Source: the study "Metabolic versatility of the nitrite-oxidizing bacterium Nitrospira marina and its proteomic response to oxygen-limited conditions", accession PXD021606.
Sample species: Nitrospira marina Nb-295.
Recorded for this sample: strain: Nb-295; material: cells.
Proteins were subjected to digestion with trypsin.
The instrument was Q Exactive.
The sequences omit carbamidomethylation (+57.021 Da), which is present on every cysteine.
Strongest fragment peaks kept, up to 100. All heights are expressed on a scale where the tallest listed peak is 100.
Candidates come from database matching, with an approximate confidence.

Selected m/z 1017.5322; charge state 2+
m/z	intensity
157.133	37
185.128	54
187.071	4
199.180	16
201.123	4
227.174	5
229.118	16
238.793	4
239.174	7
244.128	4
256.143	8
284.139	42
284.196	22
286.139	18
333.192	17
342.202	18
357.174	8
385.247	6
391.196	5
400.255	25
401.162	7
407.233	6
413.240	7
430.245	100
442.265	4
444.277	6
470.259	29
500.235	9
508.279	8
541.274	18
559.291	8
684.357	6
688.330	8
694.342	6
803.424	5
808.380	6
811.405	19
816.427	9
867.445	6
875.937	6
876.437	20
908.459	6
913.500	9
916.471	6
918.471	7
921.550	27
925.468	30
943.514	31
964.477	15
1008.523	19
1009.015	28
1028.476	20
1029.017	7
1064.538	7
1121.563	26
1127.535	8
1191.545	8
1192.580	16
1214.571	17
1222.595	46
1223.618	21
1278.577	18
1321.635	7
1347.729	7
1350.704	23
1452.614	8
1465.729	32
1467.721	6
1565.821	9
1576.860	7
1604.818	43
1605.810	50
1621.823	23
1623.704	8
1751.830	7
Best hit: AIVEGVDKTGFTKEEPWK
Confidence: very strong
Mods: none
Molecular formula: C93H144N22O29
Mass error: +1.4 ppm
Matched intensity: 67%
Cleavages seen: 14 of 17
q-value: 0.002
From protein: Nitrite oxidoreductase beta subunit (nxrB, U6BKS5)
Position in protein: 136-153
Precursor neutral mass: 2033.050 Da
Residues whose order the peaks leave open: A1-I2, F11-T12, W17-K18
Annotated peaks: 333.192 -> y2, 430.245 -> y3, 559.291 -> y4, 688.330 -> y5, 816.427 -> y6, 1064.538 -> y8, 1121.563 -> y9, 1222.595 -> y10, 1350.704 -> y11, 1465.729 -> y12, 1621.823 -> y14, 811.405 -> y14^2, 875.937 -> y15^2, 925.468 -> y16^2, 185.128 -> b2, 284.196 -> b3, 413.240 -> b4, 470.259 -> b5, 684.357 -> b7, 913.500 -> b9, 1604.818 -> b15, 541.274 -> y4-H2O, 916.471 -> y16-H2O^2, 157.133 -> a2, 385.247 -> a4, 442.265 -> a5, 1008.523 -> prec-H2O^2, 1009.015 -> prec-NH3^2, 187.071 -> int EG, 201.123 -> int VE-CO, 229.118 -> int VE, 244.128 -> int DK, 256.143 -> int PW-CO, 284.139 -> int PW, 286.139 -> int VEG, 342.202 -> int IVE, 1605.810 -> b15 13C